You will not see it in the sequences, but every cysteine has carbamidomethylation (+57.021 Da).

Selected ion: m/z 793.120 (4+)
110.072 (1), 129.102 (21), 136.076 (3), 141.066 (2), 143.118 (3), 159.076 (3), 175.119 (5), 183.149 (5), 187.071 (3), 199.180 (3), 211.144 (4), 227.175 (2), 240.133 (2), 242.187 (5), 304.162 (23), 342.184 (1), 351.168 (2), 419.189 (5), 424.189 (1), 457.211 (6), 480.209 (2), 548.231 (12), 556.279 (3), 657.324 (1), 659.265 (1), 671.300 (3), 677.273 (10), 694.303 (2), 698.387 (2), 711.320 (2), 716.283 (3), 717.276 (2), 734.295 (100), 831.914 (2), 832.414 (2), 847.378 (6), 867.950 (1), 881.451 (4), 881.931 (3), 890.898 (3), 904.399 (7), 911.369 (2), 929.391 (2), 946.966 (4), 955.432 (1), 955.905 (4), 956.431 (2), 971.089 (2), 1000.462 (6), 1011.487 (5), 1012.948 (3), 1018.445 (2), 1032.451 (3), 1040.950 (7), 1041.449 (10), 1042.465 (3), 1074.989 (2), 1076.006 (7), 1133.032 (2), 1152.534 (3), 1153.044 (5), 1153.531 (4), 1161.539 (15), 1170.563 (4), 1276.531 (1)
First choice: LKPLMDVDEEIQNHVMEENGIGEEDER via the M+1 peak, probable, 90%
Mods: none; Calculated mass: 3167.4387 Da; Source protein: Proteasome activator complex subunit 4 (PSME4, Q14997); Location: 1541-1567; Protein's organism: Homo sapiens; Measured neutral mass: 3168.451 Da (M+1 peak)
Fragment matches: 175.119 is y1 | 304.162 is y2 | 419.189 is y3 | 548.231 is y4 | 677.273 is y5 | 734.295 is y6 | 847.378 is y7 | 424.189 is y7++ | 904.399 is y8 | 1018.445 is y9 | 1276.531 is y11 | 242.187 is b2 | 698.387 is b6 | 1170.563 is b10 | 831.914 is b14++ | 881.451 is b15++ | 946.966 is b16++ | 1011.487 is b17++ | 1076.006 is b18++ | 1133.032 is b19++ | 1161.539 is b20++ | 659.265 is y5-H2O | 716.283 is y6-H2O | 717.276 is y6-NH3 | 1152.534 is b20-H2O++ | 159.076 is int(GE-CO) | 183.149 is int(PL-CO) | 187.071 is int(GE) | 211.144 is int(PL) | 342.184 is int(PLM) | 457.211 is int(PLMD) | 556.279 is int(PLMDV) | 110.072 is H immonium | 832.414 is b14++ isotope | 1153.044 is b20-H2O++ isotope

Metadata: The sample was prepared from Homo sapiens. Proteolysis: trypsin. Fragmentation was carried out by HCD.